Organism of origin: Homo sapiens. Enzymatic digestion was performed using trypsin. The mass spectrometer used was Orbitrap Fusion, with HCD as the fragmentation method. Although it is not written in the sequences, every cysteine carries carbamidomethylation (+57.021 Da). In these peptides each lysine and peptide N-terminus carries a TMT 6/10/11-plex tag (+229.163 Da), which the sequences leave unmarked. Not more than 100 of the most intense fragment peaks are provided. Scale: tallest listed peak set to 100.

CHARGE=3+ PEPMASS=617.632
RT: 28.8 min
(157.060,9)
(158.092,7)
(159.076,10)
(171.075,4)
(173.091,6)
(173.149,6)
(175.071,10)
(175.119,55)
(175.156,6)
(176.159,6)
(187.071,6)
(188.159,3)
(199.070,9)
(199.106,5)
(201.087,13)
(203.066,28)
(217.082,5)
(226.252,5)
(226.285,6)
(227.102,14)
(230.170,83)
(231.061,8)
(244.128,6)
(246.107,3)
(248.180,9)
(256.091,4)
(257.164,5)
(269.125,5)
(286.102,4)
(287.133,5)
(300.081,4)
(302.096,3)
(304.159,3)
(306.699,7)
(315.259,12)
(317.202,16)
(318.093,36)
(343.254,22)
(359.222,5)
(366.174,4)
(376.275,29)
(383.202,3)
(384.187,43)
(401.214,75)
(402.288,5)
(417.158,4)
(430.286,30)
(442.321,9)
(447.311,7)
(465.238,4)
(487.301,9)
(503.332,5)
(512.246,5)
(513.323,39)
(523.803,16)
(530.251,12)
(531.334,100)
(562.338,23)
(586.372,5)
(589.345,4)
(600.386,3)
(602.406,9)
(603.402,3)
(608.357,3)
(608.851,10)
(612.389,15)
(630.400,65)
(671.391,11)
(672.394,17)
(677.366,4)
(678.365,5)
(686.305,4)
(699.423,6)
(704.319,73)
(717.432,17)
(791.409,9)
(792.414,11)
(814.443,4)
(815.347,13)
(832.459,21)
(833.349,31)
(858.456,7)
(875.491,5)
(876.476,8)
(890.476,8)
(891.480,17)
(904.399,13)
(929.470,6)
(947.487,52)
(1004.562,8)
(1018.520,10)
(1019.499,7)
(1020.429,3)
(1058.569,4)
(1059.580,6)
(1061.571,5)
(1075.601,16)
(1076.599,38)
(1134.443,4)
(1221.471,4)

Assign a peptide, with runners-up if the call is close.
SLTVSDDAESSEPER, probability 99%

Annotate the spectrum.
175.119 [y1 +R], 304.159 [y2 +E], 401.214 [y3 +P], 530.251 [y4 +E], 704.319 [y6 +SS], 904.399 [y8 +AE], 1134.443 [y10 +DD], 317.202 [b1 +S], 430.286 [b2 +L], 531.334 [b3 +T], 630.400 [b4 +V], 717.432 [b5 +S], 832.459 [b6 +D], 947.487 [b7 +D], 1018.520 [b8 +A], 158.092 [y1-NH3], 287.133 [y2-NH3], 383.202 [y3-H2O], 384.187 [y3-NH3], 512.246 [y4-H2O], 686.305 [y6-H2O], 815.347 [y7-H2O], 513.323 [b3-H2O], 612.389 [b4-H2O], 699.423 [b5-H2O], 814.443 [b6-H2O], 929.470 [b7-H2O], 402.288 [a2], 602.406 [a4], 157.060 [internal SS-H2O], 159.076 [internal DA-CO], 173.091 [internal AE-CO], 175.071 [internal SS], 187.071 [internal DA], 199.070 [internal ES-H2O], 199.106 [internal EP-CO], 201.087 [internal AE], 203.066 [internal SD], 217.082 [internal ES], 227.102 [internal EP], 231.061 [internal DD], 300.081 [internal SDD-H2O], 302.096 [internal DDA], 318.093 [internal SDD], 417.158 [internal VSDD], 230.170 [whole tag]